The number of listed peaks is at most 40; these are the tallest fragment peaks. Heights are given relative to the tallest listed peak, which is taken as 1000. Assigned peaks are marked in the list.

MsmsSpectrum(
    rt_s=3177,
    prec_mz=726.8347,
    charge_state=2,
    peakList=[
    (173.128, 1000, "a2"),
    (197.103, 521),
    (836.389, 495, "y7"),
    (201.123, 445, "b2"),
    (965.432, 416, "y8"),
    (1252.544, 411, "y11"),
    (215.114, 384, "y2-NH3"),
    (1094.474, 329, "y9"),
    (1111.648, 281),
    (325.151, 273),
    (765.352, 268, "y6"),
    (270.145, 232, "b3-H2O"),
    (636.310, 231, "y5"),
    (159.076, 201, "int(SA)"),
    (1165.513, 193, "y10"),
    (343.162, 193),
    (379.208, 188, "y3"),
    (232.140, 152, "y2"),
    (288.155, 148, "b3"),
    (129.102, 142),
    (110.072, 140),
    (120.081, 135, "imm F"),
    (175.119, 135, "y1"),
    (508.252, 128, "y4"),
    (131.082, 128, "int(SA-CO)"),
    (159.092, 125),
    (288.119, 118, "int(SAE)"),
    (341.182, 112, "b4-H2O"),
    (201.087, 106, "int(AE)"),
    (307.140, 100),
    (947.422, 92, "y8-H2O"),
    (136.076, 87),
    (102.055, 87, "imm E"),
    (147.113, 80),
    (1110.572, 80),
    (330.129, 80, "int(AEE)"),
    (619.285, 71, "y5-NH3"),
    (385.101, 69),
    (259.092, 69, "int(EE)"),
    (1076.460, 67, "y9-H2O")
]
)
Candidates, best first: {"SLSAEEAEQEFGR": "secure, 99%"}
PTMs: none | Molecular formula: C60H93N17O25 | Calculated mass: 1451.6529 Da | Matched intensity: 75% | Bonds covered: 11 of 12 | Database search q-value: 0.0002 | Source protein: General transcription factor IIF subunit 1 (TfIIFalpha, Q05913) | Residues: 181-193 | Species: Drosophila melanogaster

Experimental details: The sample was prepared from Drosophila melanogaster. Peptides were generated by digestion with trypsin. Spectra were acquired by HCD fragmentation; the instrument was Q Exactive.